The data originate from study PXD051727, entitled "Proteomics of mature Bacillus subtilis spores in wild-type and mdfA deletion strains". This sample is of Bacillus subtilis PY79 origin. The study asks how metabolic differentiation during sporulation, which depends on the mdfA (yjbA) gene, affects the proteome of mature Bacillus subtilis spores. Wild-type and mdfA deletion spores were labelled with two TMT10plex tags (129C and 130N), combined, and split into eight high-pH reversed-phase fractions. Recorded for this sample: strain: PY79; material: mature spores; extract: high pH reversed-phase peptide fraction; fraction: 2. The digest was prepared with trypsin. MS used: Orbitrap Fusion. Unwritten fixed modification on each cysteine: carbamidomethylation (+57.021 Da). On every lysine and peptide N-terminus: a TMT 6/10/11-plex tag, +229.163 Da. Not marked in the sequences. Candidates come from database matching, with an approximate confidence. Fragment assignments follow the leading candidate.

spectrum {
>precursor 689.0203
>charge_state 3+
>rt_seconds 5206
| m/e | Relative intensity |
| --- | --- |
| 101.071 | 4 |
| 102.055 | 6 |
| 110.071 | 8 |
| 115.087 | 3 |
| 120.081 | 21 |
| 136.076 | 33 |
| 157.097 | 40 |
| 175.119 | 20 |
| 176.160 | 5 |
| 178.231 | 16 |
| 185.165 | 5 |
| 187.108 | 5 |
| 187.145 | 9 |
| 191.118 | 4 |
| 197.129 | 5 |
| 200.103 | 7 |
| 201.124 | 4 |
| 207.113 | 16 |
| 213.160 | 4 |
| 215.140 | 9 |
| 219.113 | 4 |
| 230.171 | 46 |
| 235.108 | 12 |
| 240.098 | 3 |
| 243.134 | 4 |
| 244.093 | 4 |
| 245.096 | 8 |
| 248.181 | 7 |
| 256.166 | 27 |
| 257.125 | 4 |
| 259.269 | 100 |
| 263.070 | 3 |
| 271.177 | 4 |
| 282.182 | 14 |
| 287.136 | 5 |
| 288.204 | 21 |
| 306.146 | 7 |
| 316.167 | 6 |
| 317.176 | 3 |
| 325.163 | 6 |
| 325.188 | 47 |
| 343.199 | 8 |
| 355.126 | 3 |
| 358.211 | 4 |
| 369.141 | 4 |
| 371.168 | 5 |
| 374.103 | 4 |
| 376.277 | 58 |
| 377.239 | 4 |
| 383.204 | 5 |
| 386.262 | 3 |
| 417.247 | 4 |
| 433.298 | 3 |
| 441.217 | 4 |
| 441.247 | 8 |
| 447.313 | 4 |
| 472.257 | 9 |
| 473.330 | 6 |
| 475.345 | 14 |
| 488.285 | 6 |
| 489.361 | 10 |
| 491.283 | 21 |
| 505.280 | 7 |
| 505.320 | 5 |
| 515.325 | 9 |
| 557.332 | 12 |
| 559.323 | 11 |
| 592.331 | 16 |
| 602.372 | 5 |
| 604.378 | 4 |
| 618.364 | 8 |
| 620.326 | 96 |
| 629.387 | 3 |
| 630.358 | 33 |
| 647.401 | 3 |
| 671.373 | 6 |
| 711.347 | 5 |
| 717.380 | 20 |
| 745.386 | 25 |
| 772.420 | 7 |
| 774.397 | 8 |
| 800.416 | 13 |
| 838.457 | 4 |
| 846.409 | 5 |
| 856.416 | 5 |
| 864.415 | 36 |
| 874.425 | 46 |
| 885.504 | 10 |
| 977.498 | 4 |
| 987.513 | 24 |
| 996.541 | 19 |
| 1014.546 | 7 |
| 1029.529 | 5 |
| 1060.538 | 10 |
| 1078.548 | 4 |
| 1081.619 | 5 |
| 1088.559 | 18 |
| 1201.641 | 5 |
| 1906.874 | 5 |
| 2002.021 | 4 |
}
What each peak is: 175.119 y1 +R | 288.204 y2 +I | 417.247 y3 +E | 488.285 y4 +A | 559.323 y5 +A | 630.358 y6 +A | 745.386 y7 +D | 874.425 y8 +E | 987.513 y9 +I | 1088.559 y10 +T | 1201.641 y11 +L | 377.239 b1 +F | 491.283 b2 +N | 620.326 b3 +E | 717.380 b4 +P | 864.415 b5 +M[+15.9949] | 977.498 b6 +L | 1078.548 b7 +T | 271.177 y2-NH3 | 856.416 y8-H2O | 800.416 b5-CH4SO | 846.409 b5-H2O | 1014.546 b7-CH4SO | 1060.538 b7-H2O | 592.331 a3 | 102.055 E immonium | 120.081 F immonium | 230.171 intact tag
Best hit: FNEPM[+15.9949]LTIEDAAAEIR
Reliability: almost certain, 99%
Modifications: oxidation on M5
Elemental formula: C87[13C]4H146N21[15N]O30S
Precursor mass error: -0.5 ppm
Matched intensity: 42%
Protein's organism: Bacillus subtilis
Observed mass: 2064.039 Da